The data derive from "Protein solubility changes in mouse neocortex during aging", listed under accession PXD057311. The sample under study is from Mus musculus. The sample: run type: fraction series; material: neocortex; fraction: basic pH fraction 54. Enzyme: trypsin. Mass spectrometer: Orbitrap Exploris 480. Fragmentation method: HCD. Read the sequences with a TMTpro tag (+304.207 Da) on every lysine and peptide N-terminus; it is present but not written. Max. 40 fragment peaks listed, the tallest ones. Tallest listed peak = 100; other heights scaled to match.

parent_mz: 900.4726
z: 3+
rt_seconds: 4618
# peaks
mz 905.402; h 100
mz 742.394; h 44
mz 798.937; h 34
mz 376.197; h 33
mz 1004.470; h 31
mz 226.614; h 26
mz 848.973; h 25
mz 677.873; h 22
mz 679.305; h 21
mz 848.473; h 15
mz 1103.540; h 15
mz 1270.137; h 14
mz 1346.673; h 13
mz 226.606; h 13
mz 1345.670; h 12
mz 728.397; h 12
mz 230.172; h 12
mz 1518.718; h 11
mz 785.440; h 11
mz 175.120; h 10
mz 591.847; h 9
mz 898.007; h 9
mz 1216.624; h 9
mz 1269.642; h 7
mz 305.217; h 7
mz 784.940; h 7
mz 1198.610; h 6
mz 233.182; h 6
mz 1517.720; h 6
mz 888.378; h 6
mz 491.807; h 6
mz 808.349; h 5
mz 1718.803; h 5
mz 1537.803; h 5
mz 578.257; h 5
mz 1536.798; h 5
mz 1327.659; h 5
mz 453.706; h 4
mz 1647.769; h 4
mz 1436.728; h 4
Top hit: NKMAEGDELVVPETSDNSR, 0.99
Molecular formula: C100[13C]14H189N27[15N]4O41S | Precursor error: +8.5 ppm | Intensity explained: 77% | Cleavages seen: 12 of 18 | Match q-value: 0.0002 | Protein: Serine/threonine-protein kinase MRCK alpha (Cdc42bpa, Q3UU96) | Order not shown by the fragments: N1-M3, A4-E5, G6-D7, S15-D16, N17-S18
Labelled peaks:
ion	m/z
y1	175.12
y3	376.20
y5	578.26
y6	679.31
y7	808.35
y8	905.40
y9	1004.47
y10	1103.54
y11	1216.62
y12	1345.67
y14	1517.72
b3^2+	491.81
b5^2+	591.85
b7^2+	677.87
b8^2+	742.39
b9^2+	798.94
b10^2+	848.47
b11^2+	898.01
y8-NH3	888.38
y11-H2O	1198.61
y12-H2O	1327.66
cleaved tag	305.22
b10^2+ iso1	848.97
y12 iso1	1346.67
y14 iso1	1518.72